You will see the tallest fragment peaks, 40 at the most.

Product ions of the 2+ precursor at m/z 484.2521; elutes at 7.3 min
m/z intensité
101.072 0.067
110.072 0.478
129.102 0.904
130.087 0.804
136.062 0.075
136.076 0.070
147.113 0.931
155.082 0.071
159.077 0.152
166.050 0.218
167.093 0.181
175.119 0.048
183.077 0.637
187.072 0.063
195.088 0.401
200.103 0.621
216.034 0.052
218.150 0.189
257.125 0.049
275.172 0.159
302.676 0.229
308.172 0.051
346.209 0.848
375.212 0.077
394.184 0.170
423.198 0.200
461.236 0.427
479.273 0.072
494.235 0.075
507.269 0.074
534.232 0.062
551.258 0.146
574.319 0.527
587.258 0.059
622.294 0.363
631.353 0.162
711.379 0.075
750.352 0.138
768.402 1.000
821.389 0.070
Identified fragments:
147.113,y1 +K
218.150,y2 +A
275.172,y3 +G
346.209,y4 +A
461.236,y5 +D
574.319,y6 +L
711.379,y7 +H
768.402,y8 +G
200.103,b2 +AQ
257.125,b3 +G
394.184,b4 +H
507.269,b5 +L
622.294,b6 +D
750.352,b8 +AG
821.389,b9 +A
129.102,y1-18
130.087,y1-17
183.077,b2-17
479.273,a5
159.077,internal-DA-28
167.093,internal-GH-28
187.072,internal-DA
195.088,internal-GH
308.172,internal-GHL
423.198,internal-GHLD
101.072,immonium Q
110.072,immonium H
Sequences that fit:
- AQGHLDAGAK - confident, 99%
Mass error: +1.4 ppm
Intensity explained: 88%
Backbone bonds with an ion: 8 of 9
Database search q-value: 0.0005
Precursor neutral mass: 966.490 Da
Order not fixed by the main ion series: A1-Q2

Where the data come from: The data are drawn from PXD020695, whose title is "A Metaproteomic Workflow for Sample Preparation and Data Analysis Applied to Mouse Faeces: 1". Methodological study of metaproteomics on mouse faeces, assessing sample preparation (with or without low speed centrifugation to remove debris) and data analysis strategies such as metagenome-derived versus single-organism databases and one- versus two-step searches. Metaproteome results are compared with metagenome taxonomy and function. The sample: organism: mouse gut metagenome; material: faeces. Proteolytic enzyme: trypsin. Instrument = Q Exactive HF; fragmentation = HCD.